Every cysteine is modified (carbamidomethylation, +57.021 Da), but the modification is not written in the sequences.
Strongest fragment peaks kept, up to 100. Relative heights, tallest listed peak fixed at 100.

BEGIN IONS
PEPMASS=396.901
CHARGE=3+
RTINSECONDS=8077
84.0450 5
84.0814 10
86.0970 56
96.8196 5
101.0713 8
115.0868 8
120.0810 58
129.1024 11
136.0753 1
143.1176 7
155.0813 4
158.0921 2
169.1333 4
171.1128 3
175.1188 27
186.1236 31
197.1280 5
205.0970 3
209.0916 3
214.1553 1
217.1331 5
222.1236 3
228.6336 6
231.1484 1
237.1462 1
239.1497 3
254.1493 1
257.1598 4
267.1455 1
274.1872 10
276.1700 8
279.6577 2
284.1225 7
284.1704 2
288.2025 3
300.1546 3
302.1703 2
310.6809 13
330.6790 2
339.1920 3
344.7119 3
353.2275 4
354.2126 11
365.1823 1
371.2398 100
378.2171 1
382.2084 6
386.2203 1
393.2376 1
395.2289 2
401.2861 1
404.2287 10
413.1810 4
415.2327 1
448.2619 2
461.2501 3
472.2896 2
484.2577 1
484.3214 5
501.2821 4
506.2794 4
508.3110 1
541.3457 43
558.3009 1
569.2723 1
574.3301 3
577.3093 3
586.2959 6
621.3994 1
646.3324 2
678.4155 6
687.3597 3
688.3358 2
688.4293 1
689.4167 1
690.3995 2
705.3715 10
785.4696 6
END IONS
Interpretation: FKQPFGLPVR - 99%
Formula: C58H89N15O12
Monoisotopic mass: 1187.6815 Da
Matched intensity: 75%
Measured neutral mass: 1187.681 Da
Residues the ladder does not order: F1-K2
Assigned peaks: {"84.0450": "immonium Q-NH3", "84.0814": "immonium K-NH3", "86.0970": "immonium L/I", "101.0713": "immonium Q", "120.0810": "immonium F", "143.1176": "int GL-CO", "158.0921": "y1-NH3+", "169.1333": "int PV-CO", "171.1128": "int GL", "175.1188": "y1+", "186.1236": "y3++", "197.1280": "int PV", "205.0970": "int FG", "257.1598": "y2-NH3+", "274.1872": "y2+", "276.1700": "b2+", "344.7119": "y6++", "353.2275": "y3-H2O+", "354.2126": "y3-NH3+", "371.2398": "y3+", "386.2203": "b3-H2O+", "393.2376": "y7++", "404.2287": "b3+", "415.2327": "int PFGL", "484.2577": "b4-NH3+", "484.3214": "y4+", "501.2821": "b4+", "541.3457": "y5+", "687.3597": "b6-H2O+", "705.3715": "b6+", "785.4696": "y7+"}

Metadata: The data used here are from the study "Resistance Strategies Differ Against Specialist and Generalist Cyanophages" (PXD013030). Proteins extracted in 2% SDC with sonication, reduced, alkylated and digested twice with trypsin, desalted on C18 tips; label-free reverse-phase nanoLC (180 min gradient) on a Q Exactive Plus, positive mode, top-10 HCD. Proteins were subjected to digestion with trypsin. The fragments were produced by HCD.